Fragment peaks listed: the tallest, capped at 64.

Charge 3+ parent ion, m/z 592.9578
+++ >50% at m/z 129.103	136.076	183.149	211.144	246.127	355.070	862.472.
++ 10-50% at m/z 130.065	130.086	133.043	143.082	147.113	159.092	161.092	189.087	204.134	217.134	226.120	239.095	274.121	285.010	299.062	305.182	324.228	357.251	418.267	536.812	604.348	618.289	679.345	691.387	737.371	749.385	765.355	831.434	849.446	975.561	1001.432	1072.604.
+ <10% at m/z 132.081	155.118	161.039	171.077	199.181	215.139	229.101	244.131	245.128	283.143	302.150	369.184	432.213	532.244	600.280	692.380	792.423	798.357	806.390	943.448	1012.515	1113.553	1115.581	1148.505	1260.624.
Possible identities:
1. STDKWFYGTSWLTGK | confident, 99%
Formula: C84H117N19O24
Precursor mass error: -0.2 ppm
Cleavages seen: 13 of 14
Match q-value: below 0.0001
Species: Dreissena polymorpha
Observed mass: 1775.852 Da
Order not fixed by the main ion series: S1-T2
Peaks accounted for:
ion	m/z
y1-18	129.103
y1-17	130.086
Y immonium	136.076
y1	147.113
W immonium	159.092
a2	161.092
b2-18	171.077
b2	189.087
y2	204.134
y3	305.182
y4	418.267
b4	432.213
b5-18	600.280
y5	604.348
b5	618.289
y6	691.387
y12(2+)	737.371
b6	765.355
y7	792.423
y8-18	831.434
y8	849.446
y9	1012.515
Probably mixed in: IPILSEAMLAK (2+), giving b2 211.144, b3 324.228, y7 749.385, y8 862.472, y9 975.561, y10 1072.604

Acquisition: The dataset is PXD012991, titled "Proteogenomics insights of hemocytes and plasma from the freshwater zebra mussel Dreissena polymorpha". This one is from Dreissena polymorpha. Peptides were produced with trypsin as the protease. These spectra were measured on Q Exactive.